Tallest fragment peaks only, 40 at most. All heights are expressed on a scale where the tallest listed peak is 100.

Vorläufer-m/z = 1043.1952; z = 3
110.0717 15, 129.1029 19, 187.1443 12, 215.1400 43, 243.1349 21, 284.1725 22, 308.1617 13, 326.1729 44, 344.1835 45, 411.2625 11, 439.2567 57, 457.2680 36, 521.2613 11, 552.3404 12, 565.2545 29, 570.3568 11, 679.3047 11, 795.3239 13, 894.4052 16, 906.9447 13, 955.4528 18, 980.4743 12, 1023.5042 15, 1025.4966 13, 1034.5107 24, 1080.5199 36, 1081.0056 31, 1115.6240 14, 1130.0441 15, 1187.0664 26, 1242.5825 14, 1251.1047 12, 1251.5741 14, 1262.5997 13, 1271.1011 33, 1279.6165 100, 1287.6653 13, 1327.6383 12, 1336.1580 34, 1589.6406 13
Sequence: EITLLGQNVNSFGQDSHGDGTTFAQLLHK (0.90)
Molecular formula: C136H211N39O46 | Theoretical neutral mass: 3126.5370 Da | Precursor mass error: +8.5 ppm | Bonds covered: 12 of 28 | Precursor neutral mass: 3126.564 Da | Order not shown by the fragments: E1-I2, S11-H17, G18-D19, G20-L27, H28-K29
Peaks accounted for: 110.0717 = imm. H; 129.1029 = y1-H2O; 215.1400 = a2; 243.1349 = b2; 284.1725 = y2; 326.1729 = b3-H2O; 344.1835 = b3; 439.2567 = b4-H2O; 457.2680 = b4; 552.3404 = b5-H2O; 570.3568 = b5; 1023.5042 = y19++; 1080.5199 = y20++; 1115.6240 = y10; 1130.0441 = y21++; 1187.0664 = y22++; 1242.5825 = y23-NH3++; 1251.1047 = y23++; 1271.1011 = y24-NH3++; 1279.6165 = y24++; 1287.6653 = y12; 1327.6383 = y25-NH3++; 1336.1580 = y25++

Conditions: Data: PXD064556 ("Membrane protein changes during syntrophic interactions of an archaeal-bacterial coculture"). The study's record names Nitratidesulfovibrio vulgaris str. Hildenborough and Methanococcus maripaludis S2. The sample: material: whole cells; medium: CCMA medium, anaerobic, 37 °C; time: stationary phase. Proteolysis: trypsin. Instrument: Orbitrap Exploris 480; fragmentation: HCD.